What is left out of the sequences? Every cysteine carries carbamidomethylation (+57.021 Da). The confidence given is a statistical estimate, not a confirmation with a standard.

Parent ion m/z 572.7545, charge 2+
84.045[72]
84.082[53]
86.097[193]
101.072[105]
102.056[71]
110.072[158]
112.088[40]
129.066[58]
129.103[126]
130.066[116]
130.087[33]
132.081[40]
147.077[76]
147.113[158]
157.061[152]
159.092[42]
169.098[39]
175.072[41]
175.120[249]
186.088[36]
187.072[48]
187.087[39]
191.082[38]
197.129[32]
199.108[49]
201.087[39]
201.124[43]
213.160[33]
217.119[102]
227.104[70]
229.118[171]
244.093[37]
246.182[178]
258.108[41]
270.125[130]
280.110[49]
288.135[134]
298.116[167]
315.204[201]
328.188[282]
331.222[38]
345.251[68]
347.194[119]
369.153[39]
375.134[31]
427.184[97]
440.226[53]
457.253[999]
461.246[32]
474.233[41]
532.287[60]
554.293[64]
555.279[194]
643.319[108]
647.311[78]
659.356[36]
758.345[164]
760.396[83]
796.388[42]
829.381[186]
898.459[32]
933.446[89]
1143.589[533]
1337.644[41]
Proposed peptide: EWADADPANR, secure, 99%
Modifications: none
Precursor mass error: -0.0 ppm
Bond coverage: 5 of 9
Protein match: Methionine--tRNA ligase (metG, A0ABY3Z3T8)
Location: 273-282
Neutral mass: 1143.494 Da
Order not fixed by the main ion series: E1-W2, A5-D6, P7-N9
Peak assignments:
| m/z | ion |
|---|---|
| 84.045 | imm(E-18) |
| 102.056 | a(1) |
| 112.088 | imm(R-17) |
| 159.092 | imm(W) |
| 175.120 | y(1) |
| 258.108 | ADA internal |
| 288.135 | a(2) |
| 298.116 | b(2)-18 |
| 369.153 | b(3)-18 |
| 440.226 | y(4)-17 |
| 457.253 | y(4) |
| 643.319 | y(6) |
| 758.345 | y(7) |
| 829.381 | y(8) |

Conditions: The material is from Streptomyces rimosus subsp. rimosus. Experimental condition: material: cells. Proteolysis was carried out with trypsin. Acquisition instrument: Q Exactive HF. Fragment m/z values are singly charged equivalents where a charge could be assigned, and as recorded otherwise.